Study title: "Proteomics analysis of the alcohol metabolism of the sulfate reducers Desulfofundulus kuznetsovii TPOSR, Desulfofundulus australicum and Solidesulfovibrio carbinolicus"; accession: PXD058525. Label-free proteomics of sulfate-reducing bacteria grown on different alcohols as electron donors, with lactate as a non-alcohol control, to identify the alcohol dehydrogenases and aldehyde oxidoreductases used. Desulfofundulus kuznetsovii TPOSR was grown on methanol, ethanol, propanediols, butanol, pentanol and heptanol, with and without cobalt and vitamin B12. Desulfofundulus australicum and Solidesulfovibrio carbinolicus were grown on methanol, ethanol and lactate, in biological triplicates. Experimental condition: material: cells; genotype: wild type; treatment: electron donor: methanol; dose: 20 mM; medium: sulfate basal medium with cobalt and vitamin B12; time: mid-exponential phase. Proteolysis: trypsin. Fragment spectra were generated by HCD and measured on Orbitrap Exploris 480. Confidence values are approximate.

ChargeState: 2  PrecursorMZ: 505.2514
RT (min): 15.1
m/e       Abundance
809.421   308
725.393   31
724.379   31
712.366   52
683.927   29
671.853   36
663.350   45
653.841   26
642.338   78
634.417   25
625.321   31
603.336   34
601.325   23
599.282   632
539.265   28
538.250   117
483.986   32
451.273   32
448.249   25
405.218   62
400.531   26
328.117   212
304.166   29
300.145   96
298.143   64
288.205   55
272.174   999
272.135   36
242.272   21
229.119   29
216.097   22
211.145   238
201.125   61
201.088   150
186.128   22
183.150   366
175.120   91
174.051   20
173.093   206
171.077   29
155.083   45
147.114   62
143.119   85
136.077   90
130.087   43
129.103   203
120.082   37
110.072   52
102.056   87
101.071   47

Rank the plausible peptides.
AEPLPDDPR
Match probability: 98%

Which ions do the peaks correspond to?
175.120: y1
272.174: y2
599.282: y5
300.145: y5^2
712.366: y6
809.421: y7
405.218: y7^2
201.088: b2
298.143: b3
173.093: a2
183.150: internal PL-28
211.145: internal PL
328.117: internal PDD
102.056: imm. E

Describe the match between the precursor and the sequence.
The m/z calculates to 505.2511, so the error is +0.6 ppm.

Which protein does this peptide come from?
Methyl-accepting chemotaxis protein (C3Y92_16440, A0A4P6HPW1, Solidesulfovibrio carbinolicus), residues 122 to 130.

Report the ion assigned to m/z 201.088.
The peak at m/z 201.088 is the ion b2, which here means the first 2 residues (AE), charge 1+.